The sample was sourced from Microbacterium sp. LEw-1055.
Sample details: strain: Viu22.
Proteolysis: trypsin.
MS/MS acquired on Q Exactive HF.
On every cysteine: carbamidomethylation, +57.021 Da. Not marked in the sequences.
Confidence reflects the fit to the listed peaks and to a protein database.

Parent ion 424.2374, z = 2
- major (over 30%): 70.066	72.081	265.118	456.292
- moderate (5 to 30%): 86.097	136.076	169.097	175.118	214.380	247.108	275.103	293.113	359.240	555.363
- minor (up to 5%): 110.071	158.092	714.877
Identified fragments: 175.118 is y1 +R, 359.240 is y3 +AL, 456.292 is y4 +P, 555.363 is y5 +V, 293.113 is b2 +EY, 158.092 is y1-NH3, 275.103 is b2-H2O, 265.118 is a2, 169.097 is internal PA, 70.066 is P immonium, 72.081 is V immonium, 86.097 is L/I immonium, 136.076 is Y immonium
Peptide candidates:
#1 EYVPALR [secure]
Formula: C39H62N10O11; Precursor mass error: +0.3 ppm; Share of listed intensity explained: 92%; Backbone bonds with an ion: 4 of 6; Order not shown by the fragments: E1-Y2, A5-L6